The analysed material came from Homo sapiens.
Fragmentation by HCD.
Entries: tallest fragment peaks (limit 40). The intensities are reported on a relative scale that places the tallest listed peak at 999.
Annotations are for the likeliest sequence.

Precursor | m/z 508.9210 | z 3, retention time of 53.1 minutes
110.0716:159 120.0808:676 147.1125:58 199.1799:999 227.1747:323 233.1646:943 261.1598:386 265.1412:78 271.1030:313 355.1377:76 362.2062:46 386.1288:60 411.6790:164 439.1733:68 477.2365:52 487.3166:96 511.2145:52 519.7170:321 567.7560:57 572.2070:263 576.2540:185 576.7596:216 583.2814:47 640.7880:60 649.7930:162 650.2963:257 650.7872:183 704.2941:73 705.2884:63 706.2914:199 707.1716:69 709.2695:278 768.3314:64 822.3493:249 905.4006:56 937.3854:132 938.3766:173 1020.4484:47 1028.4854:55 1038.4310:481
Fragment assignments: y2 271.1030, y3 386.1288, y4 572.2070, y5 709.2695, y5 2+ 355.1377, y6 822.3493, y6 2+ 411.6790, y7 937.3854, y8 1038.4310, y8 2+ 519.7170, y9 2+ 576.2540, y10 2+ 649.7930, b2 227.1747, y10-H2O 2+ 640.7880, a2 199.1799, LF-CO internal 233.1646, LF internal 261.1598, FLT internal 362.2062, HWD internal 439.1733, FLTD internal 477.2365, Imm-H 110.0716, Imm-F 120.0808, y9 2+ M+1 576.7596, y10 2+ M+1 650.2963
Proposed peptide: ILFLTDLHWDHD
Conf.: very high
Formula: C72H101N17O20 | Calculated mass: 1523.7409 Da | Error: +0.2 ppm | Matched intensity: 83% | From protein: Sphingomyelin phosphodiesterase (SMPD1, P17405) | Precursor neutral mass: 1523.741 Da | Order taken from the database: H11-D12